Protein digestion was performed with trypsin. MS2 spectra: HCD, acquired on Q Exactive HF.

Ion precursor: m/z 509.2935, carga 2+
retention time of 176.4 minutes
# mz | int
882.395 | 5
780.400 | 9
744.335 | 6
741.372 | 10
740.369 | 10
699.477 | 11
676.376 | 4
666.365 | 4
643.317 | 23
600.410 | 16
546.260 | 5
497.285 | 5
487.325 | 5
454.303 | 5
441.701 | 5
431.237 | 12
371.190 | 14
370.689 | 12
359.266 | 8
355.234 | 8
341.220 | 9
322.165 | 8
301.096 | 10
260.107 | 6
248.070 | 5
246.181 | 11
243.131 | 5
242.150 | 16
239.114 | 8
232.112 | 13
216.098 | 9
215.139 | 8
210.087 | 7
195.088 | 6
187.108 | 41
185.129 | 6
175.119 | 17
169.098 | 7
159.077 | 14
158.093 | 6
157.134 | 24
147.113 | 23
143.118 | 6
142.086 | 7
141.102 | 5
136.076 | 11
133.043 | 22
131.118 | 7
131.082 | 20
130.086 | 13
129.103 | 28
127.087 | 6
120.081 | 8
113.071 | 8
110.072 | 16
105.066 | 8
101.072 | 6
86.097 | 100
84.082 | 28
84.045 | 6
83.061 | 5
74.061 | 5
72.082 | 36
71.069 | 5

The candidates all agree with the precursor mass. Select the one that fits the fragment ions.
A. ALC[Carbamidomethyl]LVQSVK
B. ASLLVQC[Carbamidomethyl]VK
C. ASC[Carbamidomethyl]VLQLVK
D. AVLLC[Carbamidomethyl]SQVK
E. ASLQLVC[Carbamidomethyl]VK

Best fit: C
Count the b and y ions that match: 3 for A, 3 for B, 7 for C, 2 for D and 3 for E.

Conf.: 0.99
Assigned peaks: imm. V = 72.082, imm. Q-NH3 = 84.045, imm. K-NH3 = 84.082, imm. L/I = 86.097, imm. Q = 101.072, y1-H2O = 129.103, y1-NH3 = 130.086, a2 = 131.082, imm. C(cam) = 133.043, y1 = 147.113, b2 = 159.077, y2 = 246.181, b3-H2O = 301.096, internal VLQ = 341.220, internal LQL = 355.234, y3 = 359.266, internal VLQL = 454.303, y4 = 487.325, y5 = 600.410, y6 = 699.477